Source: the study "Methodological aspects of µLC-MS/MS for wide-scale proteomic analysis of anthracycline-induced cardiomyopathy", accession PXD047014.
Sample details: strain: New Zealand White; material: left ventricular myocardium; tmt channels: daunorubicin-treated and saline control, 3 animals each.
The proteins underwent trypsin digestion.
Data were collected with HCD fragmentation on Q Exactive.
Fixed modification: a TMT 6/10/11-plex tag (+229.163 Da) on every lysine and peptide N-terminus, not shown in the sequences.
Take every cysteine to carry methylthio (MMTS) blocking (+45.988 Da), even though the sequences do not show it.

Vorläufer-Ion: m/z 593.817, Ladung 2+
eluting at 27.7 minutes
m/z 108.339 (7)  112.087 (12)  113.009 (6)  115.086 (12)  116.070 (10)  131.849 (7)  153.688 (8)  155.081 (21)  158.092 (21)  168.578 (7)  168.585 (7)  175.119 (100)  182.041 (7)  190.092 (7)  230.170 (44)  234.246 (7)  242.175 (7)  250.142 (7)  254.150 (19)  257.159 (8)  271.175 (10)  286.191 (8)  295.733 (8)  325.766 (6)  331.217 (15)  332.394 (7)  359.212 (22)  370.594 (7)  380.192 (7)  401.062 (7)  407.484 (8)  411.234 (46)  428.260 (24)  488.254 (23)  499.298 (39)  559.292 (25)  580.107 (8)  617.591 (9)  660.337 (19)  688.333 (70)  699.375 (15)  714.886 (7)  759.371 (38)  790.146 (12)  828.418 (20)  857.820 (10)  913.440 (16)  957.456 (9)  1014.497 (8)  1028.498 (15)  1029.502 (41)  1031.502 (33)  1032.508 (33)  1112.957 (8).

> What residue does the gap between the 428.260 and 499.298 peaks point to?
The spacing comes out at 71.038. That corresponds to alanine (A), residue mass 71.037.

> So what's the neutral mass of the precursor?
Mass (neutral) 1185.619 Da, computed as (m/z − 1.00728) × 2.

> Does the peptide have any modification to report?
None to report.

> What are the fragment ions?
- 112.087: immonium R-NH3
- 155.081: internal PG
- 158.092: y1-NH3
- 175.119: y1
- 230.170: cleaved tag
- 254.150: internal PGV
- 257.159: y2-NH3
- 331.217: a1
- 359.212: b1
- 411.234: y4-NH3
- 428.260: y4
- 488.254: b2
- 499.298: y5
- 559.292: b3
- 660.337: a4
- 688.333: b4
- 699.375: y7
- 759.371: b5
- 828.418: y8
- 913.440: b7

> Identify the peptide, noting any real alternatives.
EEAEAPGVR
Match confidence: very high

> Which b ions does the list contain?
b1, b2, b3, b4, b5 and b7.

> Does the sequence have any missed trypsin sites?
No, none.

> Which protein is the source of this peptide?
Heparin binding growth factor (HDGF, A0A5F9CXA1), residues 218 to 226.